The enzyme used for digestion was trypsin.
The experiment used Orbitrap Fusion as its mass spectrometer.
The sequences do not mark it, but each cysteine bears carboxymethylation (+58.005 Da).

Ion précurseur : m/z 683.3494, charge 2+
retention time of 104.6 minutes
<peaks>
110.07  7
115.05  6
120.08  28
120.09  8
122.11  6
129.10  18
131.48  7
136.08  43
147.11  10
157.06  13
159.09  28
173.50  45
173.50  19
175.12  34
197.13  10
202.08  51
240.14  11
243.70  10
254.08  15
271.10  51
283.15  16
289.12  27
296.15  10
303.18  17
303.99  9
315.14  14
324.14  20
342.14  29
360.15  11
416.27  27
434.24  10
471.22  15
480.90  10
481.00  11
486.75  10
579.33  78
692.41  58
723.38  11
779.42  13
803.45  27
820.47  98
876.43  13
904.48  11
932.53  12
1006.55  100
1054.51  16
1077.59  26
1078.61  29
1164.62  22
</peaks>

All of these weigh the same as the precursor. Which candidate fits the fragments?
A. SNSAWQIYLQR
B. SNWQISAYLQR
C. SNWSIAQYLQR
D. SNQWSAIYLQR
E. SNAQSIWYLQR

SNSAWQIYLQR, option A. Per candidate, the matched b and y ions number 12 for A, 6 for B, 6 for C, 7 for D and 6 for E.

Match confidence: 99%
Peaks accounted for: 136.08 imm Y, 159.09 imm W, 175.12 y1, 202.08 b2, 271.10 b3-H2O, 289.12 b3, 303.18 y2, 342.14 b4-H2O, 360.15 b4, 416.27 y3, 579.33 y4, 692.41 y5, 820.47 y6, 1006.55 y7, 1077.59 y8, 1164.62 y9